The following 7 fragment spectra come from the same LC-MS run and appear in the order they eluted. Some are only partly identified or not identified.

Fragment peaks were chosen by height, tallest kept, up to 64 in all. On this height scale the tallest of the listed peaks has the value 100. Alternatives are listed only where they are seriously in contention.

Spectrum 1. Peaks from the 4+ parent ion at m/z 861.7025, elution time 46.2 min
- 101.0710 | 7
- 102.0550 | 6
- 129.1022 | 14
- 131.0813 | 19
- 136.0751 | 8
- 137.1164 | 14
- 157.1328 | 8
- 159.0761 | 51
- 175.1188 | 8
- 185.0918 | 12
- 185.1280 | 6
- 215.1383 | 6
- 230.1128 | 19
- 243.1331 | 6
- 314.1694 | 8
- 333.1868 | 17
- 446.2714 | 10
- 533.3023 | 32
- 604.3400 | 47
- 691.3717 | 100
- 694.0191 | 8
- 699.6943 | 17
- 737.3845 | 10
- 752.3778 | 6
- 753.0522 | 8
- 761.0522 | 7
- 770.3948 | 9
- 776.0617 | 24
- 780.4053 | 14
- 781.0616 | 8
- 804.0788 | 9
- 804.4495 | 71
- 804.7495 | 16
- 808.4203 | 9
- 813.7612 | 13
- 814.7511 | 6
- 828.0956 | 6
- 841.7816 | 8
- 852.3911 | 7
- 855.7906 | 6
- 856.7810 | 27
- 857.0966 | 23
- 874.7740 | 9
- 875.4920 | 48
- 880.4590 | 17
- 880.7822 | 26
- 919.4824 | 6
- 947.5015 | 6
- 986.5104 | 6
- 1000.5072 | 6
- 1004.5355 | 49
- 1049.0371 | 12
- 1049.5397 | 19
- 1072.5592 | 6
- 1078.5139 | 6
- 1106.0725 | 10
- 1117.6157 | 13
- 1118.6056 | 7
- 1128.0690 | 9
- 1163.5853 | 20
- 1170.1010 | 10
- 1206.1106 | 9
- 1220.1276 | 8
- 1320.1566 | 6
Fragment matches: 175.12: y1+ | 333.19: y3+ | 446.27: y4+ | 533.30: y5+ | 604.34: y6+ | 691.37: y7+ | 804.45: y8+ | 875.49: y9+ | 1004.54: y10+ | 1117.62: y11+ | 159.08: b2+ | 230.11: b3+ | 1128.07: b20++ | 752.38: b20+++ | 1163.59: b21++ | 776.06: b21+++ | 1220.13: b22++ | 813.76: b22+++ | 856.78: b23+++ | 880.46: b24+++ | 131.08: a2+ | 157.13: int(AL-CO) | 185.13: int(AL) | 215.14: int(LE-CO) | 243.13: int(LE) | 314.17: int(ALE) | 101.07: Imm-Q | 102.06: Imm-E
Shortlist: {"SAAPPQEKKRKVEKDTMSDQALEALSASLGTR selected as M+1": 0.90}
Elemental formula: C144H248N44O51S
Share of listed intensity explained: 64%
Organism: Homo sapiens

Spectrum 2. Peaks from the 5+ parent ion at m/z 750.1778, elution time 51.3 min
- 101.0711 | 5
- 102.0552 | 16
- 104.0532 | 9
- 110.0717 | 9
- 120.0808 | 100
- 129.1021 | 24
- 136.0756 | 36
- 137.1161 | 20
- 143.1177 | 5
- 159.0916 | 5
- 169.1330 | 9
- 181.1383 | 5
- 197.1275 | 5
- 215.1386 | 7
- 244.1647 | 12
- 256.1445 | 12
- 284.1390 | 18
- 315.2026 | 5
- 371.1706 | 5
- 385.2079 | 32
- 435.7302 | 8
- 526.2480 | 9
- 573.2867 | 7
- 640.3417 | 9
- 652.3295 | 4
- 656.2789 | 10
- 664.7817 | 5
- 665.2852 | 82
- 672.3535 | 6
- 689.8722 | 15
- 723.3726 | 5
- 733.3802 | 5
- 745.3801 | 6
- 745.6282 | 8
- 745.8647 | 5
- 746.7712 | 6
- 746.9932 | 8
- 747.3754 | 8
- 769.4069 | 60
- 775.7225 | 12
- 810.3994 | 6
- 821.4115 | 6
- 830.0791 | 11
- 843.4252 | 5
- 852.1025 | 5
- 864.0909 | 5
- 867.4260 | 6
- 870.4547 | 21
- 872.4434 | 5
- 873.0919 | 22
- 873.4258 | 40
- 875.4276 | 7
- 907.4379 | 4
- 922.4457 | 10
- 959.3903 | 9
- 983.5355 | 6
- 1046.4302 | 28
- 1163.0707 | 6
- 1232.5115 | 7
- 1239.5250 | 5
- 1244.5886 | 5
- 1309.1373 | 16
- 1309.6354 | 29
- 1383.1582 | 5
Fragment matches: 244.16: y2+ | 315.20: y3+ | 573.29: y5+ | 672.35: y6+ | 769.41: y7+ | 385.21: y7++ | 870.45: y8+ | 435.73: y8++ | 983.54: y9+ | 640.34: b11++ | 689.87: b12++ | 843.43: b15++ | 1163.07: b21++ | 775.72: b21+++ | 830.08: b22+++ | 1309.14: b23++ | 873.09: b23+++ | 129.10: y1-H2O+ | 867.43: y15-H2O++ | 746.77: precursor-NH3^5 | 169.13: int(PV-CO) | 197.13: int(PV) | 215.14: int(LT) | 526.25: int(PVEEA) | 102.06: Imm-E | 104.05: Imm-M | 120.08: Imm-F | 136.08: Imm-Y | 873.43: b23+++ M+1 | 1309.64: b23++ M+1
Shortlist: {"KGVKIDKTDYMVGSYGPRAEEYEFLTPVEEAPK": 0.90}
Elemental formula: C169H260N40O54S
Error: -0.6 ppm
Share of listed intensity explained: 62%
Organism: Homo sapiens

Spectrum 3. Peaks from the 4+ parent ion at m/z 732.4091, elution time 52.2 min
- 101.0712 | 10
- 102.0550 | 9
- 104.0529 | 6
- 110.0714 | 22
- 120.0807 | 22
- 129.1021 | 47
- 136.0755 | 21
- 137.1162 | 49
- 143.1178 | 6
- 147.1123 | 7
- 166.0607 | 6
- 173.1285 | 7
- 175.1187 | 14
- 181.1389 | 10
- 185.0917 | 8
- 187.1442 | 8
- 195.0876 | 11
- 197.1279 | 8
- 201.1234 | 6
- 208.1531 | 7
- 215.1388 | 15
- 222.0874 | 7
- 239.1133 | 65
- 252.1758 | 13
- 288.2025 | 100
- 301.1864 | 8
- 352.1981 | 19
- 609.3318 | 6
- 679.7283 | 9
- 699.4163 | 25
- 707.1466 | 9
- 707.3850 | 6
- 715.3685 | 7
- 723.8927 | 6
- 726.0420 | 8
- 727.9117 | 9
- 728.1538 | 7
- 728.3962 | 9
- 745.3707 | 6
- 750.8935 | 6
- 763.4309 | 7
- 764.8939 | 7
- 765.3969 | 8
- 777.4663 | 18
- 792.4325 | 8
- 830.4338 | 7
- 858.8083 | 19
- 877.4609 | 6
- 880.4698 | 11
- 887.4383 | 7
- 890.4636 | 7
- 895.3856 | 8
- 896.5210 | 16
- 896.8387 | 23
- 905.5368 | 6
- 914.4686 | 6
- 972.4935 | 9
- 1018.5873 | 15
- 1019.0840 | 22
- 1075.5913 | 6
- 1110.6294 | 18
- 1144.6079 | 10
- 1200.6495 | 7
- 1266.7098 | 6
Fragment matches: 175.12: y1+ | 288.20: y2+ | 699.42: y12++ | 777.47: y14++ | 905.54: y16++ | 1018.59: y18++ | 858.81: y23+++ | 239.11: b2+ | 352.20: b3+ | 715.37: b13++ | 764.89: b14++ | 173.13: int(LS-CO) | 197.13: int(VP) | 201.12: int(LS) | 101.07: Imm-Q | 102.06: Imm-E | 110.07: Imm-H | 120.08: Imm-F | 765.40: b14++ M+1 | 1019.08: y18++ M+1
Shortlist: {"THLSLSHNPEQKGVPTGFILPIRDIR selected as M+1": 0.90}
Elemental formula: C131H213N39O37
Share of listed intensity explained: 46%
Organism: Homo sapiens

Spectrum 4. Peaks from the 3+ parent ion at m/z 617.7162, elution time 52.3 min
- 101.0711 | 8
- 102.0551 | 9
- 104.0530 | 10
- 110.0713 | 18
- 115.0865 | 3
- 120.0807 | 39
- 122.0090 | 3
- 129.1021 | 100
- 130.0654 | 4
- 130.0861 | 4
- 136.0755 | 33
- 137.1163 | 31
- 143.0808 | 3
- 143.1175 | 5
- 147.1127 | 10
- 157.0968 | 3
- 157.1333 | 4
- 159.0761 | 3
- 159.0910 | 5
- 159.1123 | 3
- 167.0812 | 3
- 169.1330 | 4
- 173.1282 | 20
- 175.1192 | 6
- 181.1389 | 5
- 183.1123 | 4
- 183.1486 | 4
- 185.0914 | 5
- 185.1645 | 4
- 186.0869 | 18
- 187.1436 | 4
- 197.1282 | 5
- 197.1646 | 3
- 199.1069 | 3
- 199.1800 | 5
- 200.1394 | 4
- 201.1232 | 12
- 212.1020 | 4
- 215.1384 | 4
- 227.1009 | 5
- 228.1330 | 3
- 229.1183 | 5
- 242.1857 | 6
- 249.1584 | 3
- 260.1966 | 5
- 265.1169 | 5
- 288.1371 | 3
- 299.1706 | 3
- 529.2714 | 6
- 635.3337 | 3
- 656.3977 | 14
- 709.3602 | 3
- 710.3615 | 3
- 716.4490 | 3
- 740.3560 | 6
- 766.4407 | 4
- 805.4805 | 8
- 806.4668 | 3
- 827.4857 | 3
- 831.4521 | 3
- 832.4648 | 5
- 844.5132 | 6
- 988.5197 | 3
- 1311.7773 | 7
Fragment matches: 147.11: y1+ | 260.20: y2+ | 187.14: y3++ | 716.45: y6+ | 844.51: y7+ | 1311.78: y11+ | 656.40: y11++ | 805.48: y14++ | 242.19: b2+ | 766.44: b7+ | 129.10: y1-H2O+ | 130.09: y1-NH3+ | 827.49: y7-NH3+ | 101.07: Imm-Q | 102.06: Imm-E
Shortlist: {"LKGQIPEIKQTLEILK": 0.90}
Elemental formula: C85H151N21O24
Error: +1.4 ppm
Share of listed intensity explained: 36%
Organism: Homo sapiens

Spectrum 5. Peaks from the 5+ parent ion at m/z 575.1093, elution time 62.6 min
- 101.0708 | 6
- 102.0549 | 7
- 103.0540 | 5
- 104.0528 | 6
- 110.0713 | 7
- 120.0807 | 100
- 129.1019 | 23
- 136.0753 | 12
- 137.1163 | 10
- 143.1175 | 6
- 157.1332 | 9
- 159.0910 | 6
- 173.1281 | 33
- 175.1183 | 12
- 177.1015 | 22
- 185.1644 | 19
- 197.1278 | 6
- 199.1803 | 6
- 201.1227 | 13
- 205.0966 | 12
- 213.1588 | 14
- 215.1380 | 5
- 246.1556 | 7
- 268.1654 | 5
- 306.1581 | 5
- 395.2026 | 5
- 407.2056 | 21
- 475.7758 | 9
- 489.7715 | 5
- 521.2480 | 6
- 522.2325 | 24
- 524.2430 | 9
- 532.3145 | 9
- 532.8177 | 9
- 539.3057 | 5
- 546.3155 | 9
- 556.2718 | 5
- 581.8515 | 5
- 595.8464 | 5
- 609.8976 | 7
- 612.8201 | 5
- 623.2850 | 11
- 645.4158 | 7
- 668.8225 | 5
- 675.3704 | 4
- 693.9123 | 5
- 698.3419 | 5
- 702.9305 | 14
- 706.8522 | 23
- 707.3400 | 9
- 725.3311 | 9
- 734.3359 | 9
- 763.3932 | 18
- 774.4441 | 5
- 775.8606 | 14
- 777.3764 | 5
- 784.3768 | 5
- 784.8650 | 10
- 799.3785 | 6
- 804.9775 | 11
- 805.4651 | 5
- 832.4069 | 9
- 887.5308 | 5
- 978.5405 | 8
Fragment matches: 175.12: y1+ | 306.16: y2+ | 407.21: y3+ | 522.23: y4+ | 623.29: y5+ | 734.34: y13++ | 784.87: y14++ | 205.10: b2+ | 978.54: b9+ | 489.77: b9++ | 546.32: b10++ | 595.85: b11++ | 725.33: y13-H2O++ | 775.86: y14-H2O++ | 832.41: y15-H2O++ | 693.91: b13-H2O++ | 177.10: a2+ | 185.16: int(VI-CO) | 197.13: int(LT-H2O) | 213.16: int(VI) | 215.14: int(LT) | 104.05: Imm-M | 120.08: Imm-F | 159.09: Imm-W
Shortlist: {"GFFKKGDVVIVLTGWRPGSGFTN(+0.98)TMR": 0.55, "GFFKKGDVVIVLTGWRPGSGFTNTMR selected as M+1": 0.35}
Organism: Homo sapiens

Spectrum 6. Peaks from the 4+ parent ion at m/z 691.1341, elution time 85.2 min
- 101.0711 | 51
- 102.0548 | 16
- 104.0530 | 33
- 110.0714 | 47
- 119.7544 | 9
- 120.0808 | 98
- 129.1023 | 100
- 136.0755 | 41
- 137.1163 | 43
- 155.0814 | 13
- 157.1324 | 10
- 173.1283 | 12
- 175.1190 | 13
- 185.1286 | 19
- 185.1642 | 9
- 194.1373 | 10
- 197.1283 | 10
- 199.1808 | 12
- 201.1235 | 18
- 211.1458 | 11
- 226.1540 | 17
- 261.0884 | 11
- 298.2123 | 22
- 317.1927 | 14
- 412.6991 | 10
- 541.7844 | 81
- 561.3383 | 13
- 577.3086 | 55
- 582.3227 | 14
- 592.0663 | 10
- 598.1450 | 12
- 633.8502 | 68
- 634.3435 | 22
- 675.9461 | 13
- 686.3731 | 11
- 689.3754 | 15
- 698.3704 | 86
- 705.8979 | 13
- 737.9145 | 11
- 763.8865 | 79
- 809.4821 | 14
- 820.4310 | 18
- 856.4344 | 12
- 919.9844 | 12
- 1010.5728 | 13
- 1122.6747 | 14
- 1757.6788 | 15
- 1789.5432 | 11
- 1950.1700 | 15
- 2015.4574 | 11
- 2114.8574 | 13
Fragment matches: 175.12: y1+ | 317.19: y3+ | 541.78: y11++ | 577.31: y12++ | 633.85: y13++ | 698.37: y14++ | 763.89: y15++ | 820.43: y16++ | 919.98: y18++ | 185.13: b2+ | 298.21: b3+ | 809.48: b9+ | 157.13: a2+ | 261.09: int(ME) | 101.07: Imm-Q | 102.05: Imm-E | 104.05: Imm-M
Shortlist: {"ALLAGQAALLQALMELAPASAPARDAAR selected as M+1": 0.90}
Elemental formula: C120H206N36O36S
Share of listed intensity explained: 46%
Organism: Homo sapiens

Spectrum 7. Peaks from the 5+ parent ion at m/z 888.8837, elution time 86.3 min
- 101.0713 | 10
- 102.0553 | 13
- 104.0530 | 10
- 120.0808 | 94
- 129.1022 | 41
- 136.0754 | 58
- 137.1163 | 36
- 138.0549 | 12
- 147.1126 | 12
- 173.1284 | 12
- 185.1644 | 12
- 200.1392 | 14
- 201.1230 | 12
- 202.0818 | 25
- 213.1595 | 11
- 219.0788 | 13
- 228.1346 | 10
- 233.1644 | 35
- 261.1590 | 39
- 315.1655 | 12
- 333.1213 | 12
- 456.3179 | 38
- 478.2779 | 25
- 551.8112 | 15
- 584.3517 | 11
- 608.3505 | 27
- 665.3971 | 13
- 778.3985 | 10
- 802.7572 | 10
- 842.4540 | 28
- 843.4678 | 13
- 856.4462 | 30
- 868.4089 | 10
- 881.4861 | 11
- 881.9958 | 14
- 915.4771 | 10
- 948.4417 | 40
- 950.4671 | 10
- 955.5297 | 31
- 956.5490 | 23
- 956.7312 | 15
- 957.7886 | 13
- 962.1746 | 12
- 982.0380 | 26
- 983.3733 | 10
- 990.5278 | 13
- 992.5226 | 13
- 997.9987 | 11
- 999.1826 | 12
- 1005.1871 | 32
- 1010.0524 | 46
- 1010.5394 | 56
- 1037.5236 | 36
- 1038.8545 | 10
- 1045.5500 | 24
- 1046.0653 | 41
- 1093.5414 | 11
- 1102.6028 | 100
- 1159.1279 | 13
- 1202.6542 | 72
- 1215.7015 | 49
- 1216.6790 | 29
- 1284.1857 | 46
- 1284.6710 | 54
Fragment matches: 147.11: y1+ | 456.32: y4+ | 881.49: y15++ | 1010.05: y18++ | 1045.55: y19++ | 1159.13: y21++ | 1202.65: y22++ | 1284.19: y23++ | 856.45: y23+++ | 261.16: b2+ | 1102.60: b10+ | 551.81: b10++ | 1215.70: b11+ | 608.35: b11++ | 129.10: y1-H2O+ | 584.35: y10-H2O++ | 233.16: a2+ | 173.13: int(SL-CO) | 185.16: int(LV-CO) | 200.14: int(NL-CO) | 201.12: int(SL) | 202.08: int(SN) | 213.16: int(LV) | 219.08: int(MS) | 228.13: int(NL) | 315.17: int(SNL) | 333.12: int(MSN) | 102.06: Imm-E | 104.05: Imm-M | 120.08: Imm-F | 136.08: Imm-Y | 882.00: y15++ M+1
Shortlist: {"FLPVKTTSDLLLVMSNLYSLNAGSLTMSEKREFPTVPLVK selected as M+1": 0.80, "FLPVKTTSDLLLVMSN(+0.98)LYSLNAGSLTMSEKREFPTVPLVK": 0.10}
Organism: Homo sapiens

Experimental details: Species of origin: Homo sapiens. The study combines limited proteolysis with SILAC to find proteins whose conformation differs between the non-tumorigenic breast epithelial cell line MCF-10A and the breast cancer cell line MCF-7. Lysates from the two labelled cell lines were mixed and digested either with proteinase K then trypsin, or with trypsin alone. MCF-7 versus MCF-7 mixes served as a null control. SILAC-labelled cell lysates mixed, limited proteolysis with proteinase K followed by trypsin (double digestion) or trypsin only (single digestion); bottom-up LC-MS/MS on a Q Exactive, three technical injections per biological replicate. Recorded for this sample: material: cell lysate; method: SILAC, Q Exactive; silac pair: MCF-10A vs MCF-7. For digestion, trypsin was used. The fragmentation method was HCD.